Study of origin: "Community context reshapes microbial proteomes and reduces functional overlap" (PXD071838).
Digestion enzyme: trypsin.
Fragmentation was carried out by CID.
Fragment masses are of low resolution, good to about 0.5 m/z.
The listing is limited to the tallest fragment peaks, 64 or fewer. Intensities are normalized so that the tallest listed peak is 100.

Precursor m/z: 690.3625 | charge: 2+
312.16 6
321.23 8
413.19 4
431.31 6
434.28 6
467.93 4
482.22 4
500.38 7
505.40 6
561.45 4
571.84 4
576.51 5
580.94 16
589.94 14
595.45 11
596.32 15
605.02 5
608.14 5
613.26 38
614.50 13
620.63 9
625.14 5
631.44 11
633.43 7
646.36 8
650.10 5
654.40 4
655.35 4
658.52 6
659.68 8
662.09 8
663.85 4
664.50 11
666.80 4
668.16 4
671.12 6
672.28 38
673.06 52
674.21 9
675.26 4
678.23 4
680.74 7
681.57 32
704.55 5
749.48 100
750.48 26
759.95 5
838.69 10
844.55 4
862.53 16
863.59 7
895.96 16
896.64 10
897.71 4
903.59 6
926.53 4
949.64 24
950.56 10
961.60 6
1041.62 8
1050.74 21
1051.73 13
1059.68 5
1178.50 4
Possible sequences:
  NSQTSIPFALSSK, 0.99
Formula: C60H98N16O21
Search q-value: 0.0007
From protein: Alpha-D-xyloside xylohydrolase (SAMN02745229_02850, A0A1M5ZZU1)
Location: 162-174
Measured neutral mass: 1378.710 Da
Residues the ladder does not order: P7-F8, S11-K13
Peaks accounted for: 321.23 y3 +SSK | 434.28 y4 +L | 505.40 y5 +A | 749.48 y7 +PF | 862.53 y8 +I | 949.64 y9 +S | 1050.74 y10 +T | 589.94 y11²⁺ +Q | 633.43 y12²⁺ +S | 431.31 b4 | 631.44 b6 +SI | 1059.68 b10 | 844.55 y8-H2O | 580.94 y11-H2O²⁺ | 312.16 b3-H2O | 413.19 b4-H2O | 500.38 b5-H2O | 1041.62 b10-H2O | 681.57 precursor-H2O²⁺ | 750.48 y7 13C | 863.59 y8 13C | 950.56 y9 13C | 1051.73 y10 13C